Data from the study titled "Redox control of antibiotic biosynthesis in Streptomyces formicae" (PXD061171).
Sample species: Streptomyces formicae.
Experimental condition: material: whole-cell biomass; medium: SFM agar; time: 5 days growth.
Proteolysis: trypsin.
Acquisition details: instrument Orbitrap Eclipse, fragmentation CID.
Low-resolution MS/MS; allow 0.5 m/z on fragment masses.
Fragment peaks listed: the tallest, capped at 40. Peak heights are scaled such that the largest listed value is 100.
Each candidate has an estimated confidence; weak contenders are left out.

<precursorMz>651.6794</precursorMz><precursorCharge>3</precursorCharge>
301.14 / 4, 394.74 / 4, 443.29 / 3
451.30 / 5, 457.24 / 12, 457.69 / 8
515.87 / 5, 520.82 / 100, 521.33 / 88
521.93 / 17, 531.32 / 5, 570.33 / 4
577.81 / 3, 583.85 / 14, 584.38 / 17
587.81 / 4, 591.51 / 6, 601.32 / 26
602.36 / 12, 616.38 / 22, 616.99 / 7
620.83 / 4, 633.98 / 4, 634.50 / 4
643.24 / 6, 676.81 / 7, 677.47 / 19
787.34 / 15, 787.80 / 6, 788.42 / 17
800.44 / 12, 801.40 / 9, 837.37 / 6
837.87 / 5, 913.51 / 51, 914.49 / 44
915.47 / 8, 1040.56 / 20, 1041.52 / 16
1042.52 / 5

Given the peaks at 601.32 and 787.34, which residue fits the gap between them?
The gap comes to 186.02. The residue that fits is tryptophan (W), residue mass 186.08.

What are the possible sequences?
YHIGESLIPGVWPTLDR
Match confidence: 99%

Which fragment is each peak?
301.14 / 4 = none, 394.74 / 4 = none, 443.29 / 3 = a4
451.30 / 5 = none, 457.24 / 12 = b8 2+, 457.69 / 8 = none
515.87 / 5 = none, 520.82 / 100 = y9 2+, 521.33 / 88 = none
521.93 / 17 = none, 531.32 / 5 = none, 570.33 / 4 = none
577.81 / 3 = y10 2+, 583.85 / 14 = b11 2+, 584.38 / 17 = none
587.81 / 4 = none, 591.51 / 6 = none, 601.32 / 26 = y5
602.36 / 12 = y5 13C, 616.38 / 22 = none, 616.99 / 7 = none
620.83 / 4 = none, 633.98 / 4 = y11 2+, 634.50 / 4 = none
643.24 / 6 = none, 676.81 / 7 = b12 2+, 677.47 / 19 = none
787.34 / 15 = y6, 787.80 / 6 = none, 788.42 / 17 = none
800.44 / 12 = b7, 801.40 / 9 = none, 837.37 / 6 = none
837.87 / 5 = none, 913.51 / 51 = b8, 914.49 / 44 = none
915.47 / 8 = none, 1040.56 / 20 = y9, 1041.52 / 16 = y9 13C
1042.52 / 5 = none

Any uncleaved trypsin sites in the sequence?
None present.